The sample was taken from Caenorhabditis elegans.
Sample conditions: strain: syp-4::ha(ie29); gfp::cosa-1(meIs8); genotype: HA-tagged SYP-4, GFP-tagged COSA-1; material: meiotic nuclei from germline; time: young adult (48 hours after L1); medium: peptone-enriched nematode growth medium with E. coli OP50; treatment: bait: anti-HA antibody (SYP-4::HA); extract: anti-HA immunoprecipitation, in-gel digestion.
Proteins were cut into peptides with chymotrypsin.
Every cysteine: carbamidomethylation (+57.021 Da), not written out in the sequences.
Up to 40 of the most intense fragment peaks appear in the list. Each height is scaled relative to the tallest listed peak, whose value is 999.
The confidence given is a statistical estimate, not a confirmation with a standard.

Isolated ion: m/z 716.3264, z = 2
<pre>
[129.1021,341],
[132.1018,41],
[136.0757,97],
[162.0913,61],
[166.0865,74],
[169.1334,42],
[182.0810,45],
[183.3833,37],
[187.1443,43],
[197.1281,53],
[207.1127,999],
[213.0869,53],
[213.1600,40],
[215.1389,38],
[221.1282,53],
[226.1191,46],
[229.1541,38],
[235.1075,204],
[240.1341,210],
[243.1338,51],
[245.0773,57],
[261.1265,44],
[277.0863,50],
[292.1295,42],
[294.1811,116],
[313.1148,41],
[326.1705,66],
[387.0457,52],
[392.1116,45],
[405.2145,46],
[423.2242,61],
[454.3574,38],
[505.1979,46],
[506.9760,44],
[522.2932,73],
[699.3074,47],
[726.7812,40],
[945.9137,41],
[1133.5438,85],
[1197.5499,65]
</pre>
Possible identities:
1) SFGNDEM(ox)LVEKF | 99%
Modified residues: oxidation on M7
Chemical formula: C63H94N14O22S
Calculated mass: 1430.6388 Da
Explained intensity: 56%
Bond coverage: 6 of 11
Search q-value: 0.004
Organism: Caenorhabditis elegans
Cleavage: one end was not made by the enzyme
Fragment annotation: 166.0865 [y(1)]; 294.1811 [y(2)]; 423.2242 [y(3)]; 522.2932 [y(4)]; 1197.5499 [y(10)]; 235.1075 [b(2)]; 292.1295 [b(3)]; 405.2145 [y(3)-H2O]; 1133.5438 [y(10)-CH4SO]; 207.1127 [a(2)]; 213.1600 [int. LV]; 245.0773 [int. DE]; 261.1265 [int. M(ox)L]; 277.0863 [int. EM(ox)]; 392.1116 [int. DEM(ox)]; 505.1979 [int. DEM(ox)L]